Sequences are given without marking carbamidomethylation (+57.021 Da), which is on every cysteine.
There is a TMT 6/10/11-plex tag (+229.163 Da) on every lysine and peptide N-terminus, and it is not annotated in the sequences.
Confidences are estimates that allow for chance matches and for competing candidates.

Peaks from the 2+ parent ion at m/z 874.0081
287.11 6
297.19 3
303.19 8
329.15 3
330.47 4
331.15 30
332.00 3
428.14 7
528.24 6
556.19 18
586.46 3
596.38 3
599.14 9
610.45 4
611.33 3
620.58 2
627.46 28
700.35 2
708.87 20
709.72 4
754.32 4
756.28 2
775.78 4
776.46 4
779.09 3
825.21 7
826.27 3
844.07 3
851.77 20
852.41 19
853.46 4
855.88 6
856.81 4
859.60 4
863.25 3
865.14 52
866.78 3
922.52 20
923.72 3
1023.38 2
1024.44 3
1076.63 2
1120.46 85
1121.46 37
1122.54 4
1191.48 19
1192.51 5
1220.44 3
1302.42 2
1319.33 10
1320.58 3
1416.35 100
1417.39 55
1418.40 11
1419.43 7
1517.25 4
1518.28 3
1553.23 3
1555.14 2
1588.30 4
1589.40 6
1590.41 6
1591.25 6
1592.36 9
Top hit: TPQAPTPANLVVGPR, probability 0.99
Mods: only the fixed ones | Molecular formula: C75[13C]4H132N21[15N]O22 | Calculated monoisotopic mass: 1745.9991 Da | Intensity explained: 71% | Backbone bonds with an ion: 7 of 14 | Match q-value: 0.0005 | Protein match: Serine/arginine repetitive matrix protein 2 (Srrm2, Q8BTI8) | Protein positions: 2281-2295 | Order not fixed by the main ion series: P2-Q3, T6-A8, N9-L10, G13-R15
Labelled peaks:
287.11 6 ?
297.19 3 ?
303.19 8 a1
329.15 3 y3
330.47 4 ?
331.15 30 b1
332.00 3 ?
428.14 7 ?
528.24 6 a3
556.19 18 b3
586.46 3 ?
596.38 3 y12++
599.14 9 a4
610.45 4 ?
611.33 3 ?
620.58 2 ?
627.46 28 b4
700.35 2 ?
708.87 20 y14++
709.72 4 ?
754.32 4 y7
756.28 2 ?
775.78 4 ?
776.46 4 ?
779.09 3 ?
825.21 7 ?
826.27 3 ?
844.07 3 ?
851.77 20 ?
852.41 19 ?
853.46 4 ?
855.88 6 ?
856.81 4 ?
859.60 4 ?
863.25 3 ?
865.14 52 p-H2O++
866.78 3 ?
922.52 20 y9 or b7
923.72 3 ?
1023.38 2 y10
1024.44 3 ?
1076.63 2 ?
1120.46 85 y11
1121.46 37 y11 isotope
1122.54 4 ?
1191.48 19 y12
1192.51 5 ?
1220.44 3 b10
1302.42 2 ?
1319.33 10 y13 or b11
1320.58 3 ?
1416.35 100 y14
1417.39 55 y14 isotope
1418.40 11 ?
1419.43 7 ?
1517.25 4 ?
1518.28 3 ?
1553.23 3 ?
1555.14 2 ?
1588.30 4 ?
1589.40 6 ?
1590.41 6 ?
1591.25 6 ?
1592.36 9 ?

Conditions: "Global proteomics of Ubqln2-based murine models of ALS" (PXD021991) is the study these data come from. The study's record names Homo sapiens and Mus musculus. Sample conditions: material: hippocampus; tmt channels: Ubqln2 knockout and wild type littermates mixed; method: TMT10-plex SPS-MS3, Orbitrap Fusion; fraction: 7. The sample was digested using trypsin. Peptide fragmentation: CID. Expect fragment mass errors of up to 0.5 m/z.